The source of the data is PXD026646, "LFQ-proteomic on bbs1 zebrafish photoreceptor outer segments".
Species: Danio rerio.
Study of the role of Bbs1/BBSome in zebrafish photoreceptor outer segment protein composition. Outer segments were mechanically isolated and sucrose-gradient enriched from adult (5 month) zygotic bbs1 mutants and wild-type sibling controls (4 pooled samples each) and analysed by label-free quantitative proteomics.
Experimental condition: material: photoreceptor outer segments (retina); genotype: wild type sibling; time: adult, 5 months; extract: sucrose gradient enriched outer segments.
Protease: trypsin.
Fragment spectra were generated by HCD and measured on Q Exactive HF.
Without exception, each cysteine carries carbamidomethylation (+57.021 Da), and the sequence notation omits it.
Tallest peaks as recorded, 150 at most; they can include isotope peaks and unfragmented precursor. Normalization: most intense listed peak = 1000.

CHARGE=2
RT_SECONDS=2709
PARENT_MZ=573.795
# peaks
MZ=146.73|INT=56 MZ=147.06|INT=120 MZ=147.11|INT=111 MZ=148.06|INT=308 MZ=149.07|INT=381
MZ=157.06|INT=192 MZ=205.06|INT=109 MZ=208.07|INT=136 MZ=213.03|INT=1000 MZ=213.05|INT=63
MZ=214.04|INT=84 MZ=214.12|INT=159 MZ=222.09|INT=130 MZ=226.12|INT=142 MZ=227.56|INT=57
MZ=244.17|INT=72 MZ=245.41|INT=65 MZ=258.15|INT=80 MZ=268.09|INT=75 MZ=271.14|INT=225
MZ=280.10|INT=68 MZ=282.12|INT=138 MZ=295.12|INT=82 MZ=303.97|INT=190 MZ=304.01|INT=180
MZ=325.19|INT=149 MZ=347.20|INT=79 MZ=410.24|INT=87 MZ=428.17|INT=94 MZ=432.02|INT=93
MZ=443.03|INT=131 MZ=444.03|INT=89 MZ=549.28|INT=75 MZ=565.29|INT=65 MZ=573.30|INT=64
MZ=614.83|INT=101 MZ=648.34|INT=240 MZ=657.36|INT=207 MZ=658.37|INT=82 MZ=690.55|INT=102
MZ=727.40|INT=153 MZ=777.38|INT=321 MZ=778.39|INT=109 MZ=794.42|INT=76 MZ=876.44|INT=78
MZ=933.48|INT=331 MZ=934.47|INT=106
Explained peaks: y1 +K 147.11; y6 648.34; y7 +E 777.38; y8 +V 876.44; y9 +G 933.48; b2 +VN 214.12; b3 +G 271.14; y7 isotope 778.39
Putative IDs:
#1 VNGVEGMDVVK 99%
Mods: none; Chemical formula: C48H83N13O17S; Monoisotopic mass: 1145.5751 Da; Cleavages seen: 5 of 10; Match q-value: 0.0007; From protein: hexokinase (hk1, Q7ZUM3); Residues: 177-187; Organism: Danio rerio